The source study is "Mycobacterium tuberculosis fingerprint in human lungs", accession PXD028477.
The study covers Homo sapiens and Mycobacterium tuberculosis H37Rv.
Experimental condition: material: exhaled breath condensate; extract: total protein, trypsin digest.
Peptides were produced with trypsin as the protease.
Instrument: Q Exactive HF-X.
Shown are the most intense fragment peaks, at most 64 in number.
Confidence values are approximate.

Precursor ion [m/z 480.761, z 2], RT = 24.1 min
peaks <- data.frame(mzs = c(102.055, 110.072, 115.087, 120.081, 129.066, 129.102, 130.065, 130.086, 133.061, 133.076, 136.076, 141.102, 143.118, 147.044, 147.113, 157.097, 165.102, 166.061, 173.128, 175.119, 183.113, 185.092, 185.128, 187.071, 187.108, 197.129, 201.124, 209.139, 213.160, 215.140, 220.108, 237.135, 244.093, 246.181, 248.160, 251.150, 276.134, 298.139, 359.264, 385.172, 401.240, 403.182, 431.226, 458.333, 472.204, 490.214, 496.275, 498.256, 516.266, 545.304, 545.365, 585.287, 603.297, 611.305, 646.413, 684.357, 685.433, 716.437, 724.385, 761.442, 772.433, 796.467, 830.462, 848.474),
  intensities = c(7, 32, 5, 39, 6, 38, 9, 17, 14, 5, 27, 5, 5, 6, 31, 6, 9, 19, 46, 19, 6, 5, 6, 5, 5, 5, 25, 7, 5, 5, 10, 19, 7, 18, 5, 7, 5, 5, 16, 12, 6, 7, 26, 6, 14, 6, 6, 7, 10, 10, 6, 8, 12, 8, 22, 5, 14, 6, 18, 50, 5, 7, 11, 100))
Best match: VHLDFTTK [secure]
PTMs: none
Elemental formula: C44H69N11O13
Calculated monoisotopic mass: 959.5076 Da
Explained intensity: 28%
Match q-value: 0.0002
Residues whose order the peaks leave open: F5-T6
Identified fragments: 110.072 [imm. H], 120.081 [imm. F], 129.102 [y1-18], 130.086 [y1-17], 147.113 [y1], 209.139 [a2], 237.135 [b2], 248.160 [y2], 431.226 [y7^2+], 496.275 [y4], 611.305 [y5], 724.385 [y6]